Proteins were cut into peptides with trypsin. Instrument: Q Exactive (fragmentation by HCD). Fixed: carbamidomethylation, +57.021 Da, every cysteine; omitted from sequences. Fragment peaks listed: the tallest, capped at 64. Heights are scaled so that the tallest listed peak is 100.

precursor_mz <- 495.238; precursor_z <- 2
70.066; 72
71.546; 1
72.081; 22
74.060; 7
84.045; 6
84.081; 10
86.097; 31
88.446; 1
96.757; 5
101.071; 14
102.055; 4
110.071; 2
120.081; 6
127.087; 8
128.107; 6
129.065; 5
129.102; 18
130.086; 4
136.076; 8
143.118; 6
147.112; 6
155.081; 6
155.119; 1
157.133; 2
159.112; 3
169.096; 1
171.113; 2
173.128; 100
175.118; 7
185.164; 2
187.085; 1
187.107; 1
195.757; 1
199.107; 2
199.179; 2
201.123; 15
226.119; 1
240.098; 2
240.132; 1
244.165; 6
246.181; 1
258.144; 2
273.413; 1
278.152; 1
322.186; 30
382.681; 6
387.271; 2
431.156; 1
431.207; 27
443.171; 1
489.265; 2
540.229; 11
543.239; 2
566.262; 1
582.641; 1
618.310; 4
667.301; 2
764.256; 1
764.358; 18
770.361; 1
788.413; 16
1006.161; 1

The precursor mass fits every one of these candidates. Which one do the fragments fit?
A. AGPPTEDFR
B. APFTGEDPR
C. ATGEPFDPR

A. Totals of matched b and y ions: 8 for A, 2 for B and 1 for C.

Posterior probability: 99%
Ions assigned: Imm-P = 70.066 | Imm-T = 74.060 | Imm-E-18 = 84.045 | a2 = 101.071 | Imm-E = 102.055 | Imm-F = 120.081 | b2 = 129.065 | y1 = 175.118 | b3 = 226.119 | y2 = 322.186 | y6^2+ = 382.681 | y7^2+ = 431.207 | internal PPTED = 540.229 | y5 = 667.301 | y6 = 764.358